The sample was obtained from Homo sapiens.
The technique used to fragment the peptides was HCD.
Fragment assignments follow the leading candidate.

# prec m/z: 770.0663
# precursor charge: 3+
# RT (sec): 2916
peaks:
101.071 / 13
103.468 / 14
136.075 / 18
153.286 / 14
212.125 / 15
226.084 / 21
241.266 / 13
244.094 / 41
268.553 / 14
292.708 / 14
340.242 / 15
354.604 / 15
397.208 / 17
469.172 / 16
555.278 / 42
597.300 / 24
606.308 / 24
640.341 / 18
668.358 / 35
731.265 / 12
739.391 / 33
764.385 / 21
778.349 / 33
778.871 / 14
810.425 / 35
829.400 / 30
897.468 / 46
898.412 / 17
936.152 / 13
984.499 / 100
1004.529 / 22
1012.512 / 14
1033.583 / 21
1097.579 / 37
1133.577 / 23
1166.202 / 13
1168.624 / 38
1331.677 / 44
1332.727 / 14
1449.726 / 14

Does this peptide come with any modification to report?
No, nothing to report.

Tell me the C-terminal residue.
Lysine (K)

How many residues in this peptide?
21 residues in total.

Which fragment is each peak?
984.499,y10
897.468,y9
1331.677,y13
555.278,y5
244.094,int. NE
1168.624,y12
1097.579,y11
810.425,y8
668.358,y6
739.391,y7
597.300,b10-H2O²⁺
606.308,b10²⁺
226.084,b2-NH3
764.385,parent-NH3³⁺
136.075,imm. Y
397.208,y3
469.172,b4-NH3
101.071,a1

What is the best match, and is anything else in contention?
QNNEIKHIYAISSAALSASYK [very strong, 99%]

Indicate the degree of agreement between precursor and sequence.
m/z (calc) = 770.0692; error = -3.8 ppm.